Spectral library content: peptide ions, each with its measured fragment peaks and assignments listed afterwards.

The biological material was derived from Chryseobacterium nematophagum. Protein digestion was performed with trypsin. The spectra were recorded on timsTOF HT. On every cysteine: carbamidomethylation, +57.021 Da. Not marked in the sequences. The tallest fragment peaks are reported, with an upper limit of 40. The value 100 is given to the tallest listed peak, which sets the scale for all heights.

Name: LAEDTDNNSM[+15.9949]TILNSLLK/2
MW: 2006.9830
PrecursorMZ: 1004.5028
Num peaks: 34
373.281 2 y3
429.203 1 b4
460.310 2 y4
460.316 2
530.250 2 b5
574.355 5 y5
645.262 2
645.275 4 b6
687.442 8 y6
759.317 1 b7
800.529 3 y7
873.363 2 b8
901.570 3 y8
912.440 2 y16(2+)
986.465 1
986.988 2
995.491 2 precursor-18(2+)
995.987 5 precursor-17(2+)
1048.614 2 y9
1135.643 4 y10
1249.668 1 y11
1363.728 2 y12
1730.800 1 b16-18
1806.841 2 y16-17
1824.886 3
1860.880 2
1894.918 1 y17
1944.000 3
1973.951 1
1992.970 4
2005.824 2
2006.914 3
2007.999 100 precursor
2009.901 1
Certainty: very strong

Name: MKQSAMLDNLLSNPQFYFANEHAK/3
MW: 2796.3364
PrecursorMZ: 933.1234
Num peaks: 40
546.260 3
546.278 5 b5
552.781 4
566.774 4 b10(2+)
658.323 5 b12-17(2+)
669.335 9 y6
676.323 26 y11(2+)
817.410 4
906.423 3
927.781 6
979.466 12 y8
1126.539 4 y9
1132.553 11 b10
1245.623 4 b11
1261.601 4
1268.608 7
1326.626 4
1332.657 5 b12
1333.624 4
1333.640 7 y23(2+)
1351.645 41 y11
1351.656 4
1446.692 3
1446.710 8 b13
1465.695 4 y12
1543.779 6 b14
1653.807 3 b15-18
1671.827 5 b15
1818.889 4 b16
1818.897 5
1980.973 5
2121.046 6 y18
2410.154 4 y21
2537.222 12
2538.185 6 y22
2762.283 5
2762.320 5
2779.322 14
2797.356 100 precursor
2799.487 4
Certainty: very strong